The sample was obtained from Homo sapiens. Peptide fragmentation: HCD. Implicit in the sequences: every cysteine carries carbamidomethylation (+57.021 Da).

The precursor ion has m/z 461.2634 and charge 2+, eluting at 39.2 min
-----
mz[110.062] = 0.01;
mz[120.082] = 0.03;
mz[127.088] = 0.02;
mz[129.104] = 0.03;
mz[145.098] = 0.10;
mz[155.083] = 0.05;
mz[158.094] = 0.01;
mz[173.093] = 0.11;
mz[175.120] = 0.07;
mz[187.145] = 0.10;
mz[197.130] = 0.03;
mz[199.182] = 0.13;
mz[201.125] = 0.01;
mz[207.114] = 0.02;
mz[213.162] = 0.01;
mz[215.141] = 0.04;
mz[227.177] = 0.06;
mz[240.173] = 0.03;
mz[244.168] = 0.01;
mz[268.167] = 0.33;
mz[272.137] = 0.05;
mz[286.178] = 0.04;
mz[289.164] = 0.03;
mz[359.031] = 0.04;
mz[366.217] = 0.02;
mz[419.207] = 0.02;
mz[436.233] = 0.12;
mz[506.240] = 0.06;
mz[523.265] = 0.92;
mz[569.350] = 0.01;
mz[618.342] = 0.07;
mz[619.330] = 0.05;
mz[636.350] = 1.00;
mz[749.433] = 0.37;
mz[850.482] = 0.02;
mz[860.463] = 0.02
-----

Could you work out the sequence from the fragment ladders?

Precursor: m/z 461.2634; charge: 2+; neutral mass: 920.512 Da.

The y series goes from the C-terminus, and its starting value is water plus a proton (19.018):
y1 175.120: +156.102 = R
y2 289.164: +114.044 = N
y3 436.233: +147.069 = F
y4 523.265: +87.032 = S
y5 636.350: +113.085 = L/I
y6 749.433: +113.083 = L/I
y7 850.482: +101.049 = T
Last y -> MH+ (whole peptide): 71.04 = A

Here is the b series, read from the N-terminus and starting from a proton (1.007):
b2 173.093: +172.086 = a gap that fits A + T (order open)
b3 286.178: +113.085 = L/I

The peptide comes out as ATILSFNR, calculated mass 920.508 Da. The mass differences alone cannot distinguish L from I.

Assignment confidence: secure
Peaks accounted for: 175.120 (y1) | 289.164 (y2) | 436.233 (y3) | 523.265 (y4) | 636.350 (y5) | 749.433 (y6) | 850.482 (y7) | 173.093 (b2) | 286.178 (b3) | 158.094 (y1-NH3) | 272.137 (y2-NH3) | 419.207 (y3-NH3) | 506.240 (y4-NH3) | 618.342 (y5-H2O) | 366.217 (y6-H2O 2+) | 155.083 (b2-H2O) | 268.167 (b3-H2O) | 145.098 (a2) | 187.145 (internal TI-CO) | 197.130 (internal TI-H2O) | 199.182 (internal IL-CO) | 201.125 (internal LS) | 215.141 (internal TI) | 227.177 (internal IL) | 120.082 (Imm-F)